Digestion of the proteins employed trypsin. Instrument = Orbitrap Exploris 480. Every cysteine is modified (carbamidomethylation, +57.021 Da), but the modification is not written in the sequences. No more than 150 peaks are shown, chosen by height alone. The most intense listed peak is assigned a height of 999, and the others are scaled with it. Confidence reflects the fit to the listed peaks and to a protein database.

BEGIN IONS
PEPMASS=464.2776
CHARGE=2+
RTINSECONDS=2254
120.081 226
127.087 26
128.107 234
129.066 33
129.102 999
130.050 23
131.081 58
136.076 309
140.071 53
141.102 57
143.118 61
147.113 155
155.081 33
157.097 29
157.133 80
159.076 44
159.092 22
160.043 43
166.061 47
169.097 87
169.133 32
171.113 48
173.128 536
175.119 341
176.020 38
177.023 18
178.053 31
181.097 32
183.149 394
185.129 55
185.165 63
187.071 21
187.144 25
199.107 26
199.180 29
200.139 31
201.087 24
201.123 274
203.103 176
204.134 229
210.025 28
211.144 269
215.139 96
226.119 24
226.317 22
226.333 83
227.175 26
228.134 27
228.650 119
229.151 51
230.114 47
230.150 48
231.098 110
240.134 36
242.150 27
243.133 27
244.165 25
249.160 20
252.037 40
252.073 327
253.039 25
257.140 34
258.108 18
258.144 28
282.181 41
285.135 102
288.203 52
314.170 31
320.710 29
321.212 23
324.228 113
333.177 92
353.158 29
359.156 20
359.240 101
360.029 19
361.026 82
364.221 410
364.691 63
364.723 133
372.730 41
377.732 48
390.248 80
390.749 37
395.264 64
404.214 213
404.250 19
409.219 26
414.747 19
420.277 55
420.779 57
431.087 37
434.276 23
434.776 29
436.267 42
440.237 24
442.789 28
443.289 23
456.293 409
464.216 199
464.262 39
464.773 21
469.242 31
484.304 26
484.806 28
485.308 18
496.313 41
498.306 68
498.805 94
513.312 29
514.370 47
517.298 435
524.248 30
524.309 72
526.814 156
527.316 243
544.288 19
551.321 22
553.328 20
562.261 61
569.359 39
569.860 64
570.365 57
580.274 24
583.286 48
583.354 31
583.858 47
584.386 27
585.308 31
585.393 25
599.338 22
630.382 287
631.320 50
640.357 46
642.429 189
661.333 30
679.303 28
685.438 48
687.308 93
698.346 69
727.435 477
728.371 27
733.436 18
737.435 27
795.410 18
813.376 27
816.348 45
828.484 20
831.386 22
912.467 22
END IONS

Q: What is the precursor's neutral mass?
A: 926.541 Da. Working: subtract the proton mass 1.00728 from the m/z, then multiply by 2.

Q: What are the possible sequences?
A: VTPLLAEGK
Reliability: 0.99

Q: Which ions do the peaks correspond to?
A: y(1)-H2O = 129.102 | y(1) = 147.113 | a(2) = 173.128 | b(2) = 201.123 | y(2) = 204.134 | internal AEG = 258.108 | internal LAE = 314.170 | internal PLL = 324.228 | y(3) = 333.177 | y(7) 2+ = 364.221 | y(7) 2+ isotope = 364.723 | internal PLLA = 395.264 | y(4) = 404.214 | y(8) 2+ = 414.747 | y(5) = 517.298 | internal PLLAE = 524.309 | y(6) = 630.382 | y(7) = 727.435 | y(8) = 828.484

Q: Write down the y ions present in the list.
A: y1, y2, y3, y4, y5, y6, y7 and y8.

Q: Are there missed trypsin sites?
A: Missed cleavages: none.

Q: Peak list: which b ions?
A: b2.

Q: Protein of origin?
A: Erythrocyte membrane protein band 4.1-like 2 (Epb41l2, A0A0G2K162), residues 595 to 603.